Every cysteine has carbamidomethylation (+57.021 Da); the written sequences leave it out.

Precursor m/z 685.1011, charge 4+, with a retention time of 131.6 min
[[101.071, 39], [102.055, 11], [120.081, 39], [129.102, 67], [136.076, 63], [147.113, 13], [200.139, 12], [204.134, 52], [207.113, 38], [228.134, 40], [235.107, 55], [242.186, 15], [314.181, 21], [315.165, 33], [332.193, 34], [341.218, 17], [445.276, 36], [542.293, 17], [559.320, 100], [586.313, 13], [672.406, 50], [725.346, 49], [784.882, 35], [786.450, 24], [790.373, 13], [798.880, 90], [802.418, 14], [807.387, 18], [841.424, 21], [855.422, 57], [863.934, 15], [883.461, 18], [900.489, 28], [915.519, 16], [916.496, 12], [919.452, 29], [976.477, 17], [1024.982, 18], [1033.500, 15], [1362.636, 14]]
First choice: YALKDTDEEVREFLQNNLNLQGK (0.99)
Modifications: none; Theoretical neutral mass: 2736.3719 Da; Precursor mass error: +1.2 ppm; Share of listed intensity explained: 88%; From protein: Ryanodine receptor 1 (Ryr1, E9PZQ0); Residues: 3541-3563; Organism: Mus musculus; Observed mass: 2736.375 Da
Identified fragments:
[[101.071, 39] "immonium Q", [102.055, 11] "immonium E", [120.081, 39] "immonium F", [129.102, 67] "y1-H2O", [136.076, 63] "immonium Y", [147.113, 13] "y1", [200.139, 12] "int. NL-CO", [204.134, 52] "y2", [207.113, 38] "a2", [228.134, 40] "int. NL", [235.107, 55] "b2", [242.186, 15] "int. LK", [314.181, 21] "y3-H2O", [315.165, 33] "y3-NH3", [332.193, 34] "y3", [341.218, 17] "int. LNL", [445.276, 36] "y4", [542.293, 17] "y5-NH3", [559.320, 100] "y5", [586.313, 13] "unknown", [672.406, 50] "y6", [725.346, 49] "b12²⁺", [784.882, 35] "unknown", [786.450, 24] "y7", [790.373, 13] "unknown", [798.880, 90] "b13²⁺", [802.418, 14] "unknown", [807.387, 18] "b7", [841.424, 21] "unknown", [855.422, 57] "b14²⁺", [863.934, 15] "unknown", [883.461, 18] "y8-NH3", [900.489, 28] "y8", [915.519, 16] "unknown", [916.496, 12] "unknown", [919.452, 29] "b15²⁺", [976.477, 17] "b16²⁺", [1024.982, 18] "b17-NH3²⁺", [1033.500, 15] "b17²⁺", [1362.636, 14] "unknown"]

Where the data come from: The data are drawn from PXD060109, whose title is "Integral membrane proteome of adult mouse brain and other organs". The sample is from Mus musculus. Experimental condition: genotype: wild type; material: skeletal muscle; extract: integral membrane fraction (carbonate-extracted); time: adult. The proteins underwent trypsin digestion.